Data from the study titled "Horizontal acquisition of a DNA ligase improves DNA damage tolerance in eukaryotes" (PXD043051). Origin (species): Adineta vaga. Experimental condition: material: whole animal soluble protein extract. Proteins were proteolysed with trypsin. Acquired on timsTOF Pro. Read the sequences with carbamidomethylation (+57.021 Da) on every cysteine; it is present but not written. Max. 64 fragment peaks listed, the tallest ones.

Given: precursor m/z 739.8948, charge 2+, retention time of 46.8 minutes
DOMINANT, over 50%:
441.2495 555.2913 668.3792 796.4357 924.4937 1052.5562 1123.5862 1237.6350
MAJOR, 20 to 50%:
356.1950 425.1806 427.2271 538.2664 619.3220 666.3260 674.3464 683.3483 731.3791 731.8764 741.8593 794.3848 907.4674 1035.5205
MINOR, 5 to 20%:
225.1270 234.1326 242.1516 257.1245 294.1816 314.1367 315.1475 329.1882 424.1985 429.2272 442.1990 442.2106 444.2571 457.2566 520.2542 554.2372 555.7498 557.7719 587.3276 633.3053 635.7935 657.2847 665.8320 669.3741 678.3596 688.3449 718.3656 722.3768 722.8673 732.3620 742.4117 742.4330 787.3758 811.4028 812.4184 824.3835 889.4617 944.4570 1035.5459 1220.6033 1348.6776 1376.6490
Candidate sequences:
  IQNAQQQINFFK [99%]
Calculated monoisotopic mass: 1477.7678 Da
Mass error: +4.9 ppm
Bonds covered: 9 of 11
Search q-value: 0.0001
Assigned peaks: 294.1816 y2 +FK, 441.2495 y3 +F, 668.3792 y5 +IN, 796.4357 y6 +Q, 1052.5562 y8 +QQ, 1123.5862 y9 +A, 1237.6350 y10 +N, 619.3220 y10(2+), 242.1516 b2 +IQ, 356.1950 b3 +N, 427.2271 b4 +A, 555.2913 b5 +Q, 683.3483 b6 +Q, 811.4028 b7 +Q, 924.4937 b8 +I, 1035.5205 y8-17, 1220.6033 y10-17, 1348.6776 y11-17, 225.1270 b2-17, 538.2664 b5-17, 666.3260 b6-17, 794.3848 b7-17, 907.4674 b8-17, 731.3791 precursor-17(2+), 257.1245 internal-QQ, 731.8764 precursor-17(2+) M+1